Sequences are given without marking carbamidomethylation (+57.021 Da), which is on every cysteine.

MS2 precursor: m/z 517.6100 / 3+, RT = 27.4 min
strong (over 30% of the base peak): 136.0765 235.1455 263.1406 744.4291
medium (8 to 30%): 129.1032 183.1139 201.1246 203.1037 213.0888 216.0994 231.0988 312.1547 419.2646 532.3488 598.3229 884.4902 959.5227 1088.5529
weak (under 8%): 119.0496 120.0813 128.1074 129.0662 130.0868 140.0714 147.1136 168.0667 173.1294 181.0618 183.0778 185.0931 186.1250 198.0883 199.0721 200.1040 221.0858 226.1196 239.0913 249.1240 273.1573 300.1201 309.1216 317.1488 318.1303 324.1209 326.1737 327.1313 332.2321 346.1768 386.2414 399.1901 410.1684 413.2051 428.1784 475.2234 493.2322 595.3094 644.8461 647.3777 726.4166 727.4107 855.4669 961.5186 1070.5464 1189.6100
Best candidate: VYVTESQPDLSGKK
Assignment confidence: secure, 99%
Elemental formula: C68H111N17O24; Explained intensity: 86%; Taxon: Homo sapiens; Measured neutral mass: 1549.808 Da; Order taken from the database: V1-Y2, T4-E5, S6-Q7, G12-K13
Annotation: 136.0765 [imm Y]; 235.1455 [a2]; 744.4291 [y7]; 263.1406 [b2]; 532.3488 [y5]; 959.5227 [y9]; 129.1032 [y1-H2O]; 598.3229 [internal-PDLSGK]; 231.0988 [internal-TE]; 419.2646 [y4]; 203.1037 [internal-TE-CO]; 183.1139 [internal-VT-H2O]; 213.0888 [internal-PD]; 201.1246 [internal-VT]; 216.0994 [internal-SQ]; 173.1294 [internal-VT-CO]; 726.4166 [y7-H2O]; 147.1136 [y1]; 855.4669 [y8-NH3]; 332.2321 [y3]; 647.3777 [y6]; 198.0883 [internal-SQ-H2O]; 300.1201 [internal-TES-H2O]; 130.0868 [y1-NH3]; 1189.6100 [y11]; 413.2051 [internal-PDLS]; 273.1573 [internal-SGK]; 186.1250 [internal-GK]; 326.1737 [internal-PDL]; 386.2414 [internal-LSGK]; 226.1196 [internal-QP]; 1070.5464 [y10-H2O]; 428.1784 [internal-SQPD]; 185.0931 [internal-PD-CO]; 318.1303 [internal-TES]; 644.8461 [y12++]; 595.3094 [y11++]; 493.2322 [internal-YVTE]; 727.4107 [y7-NH3]

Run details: Organism(s): Homo sapiens. Fragmented using HCD.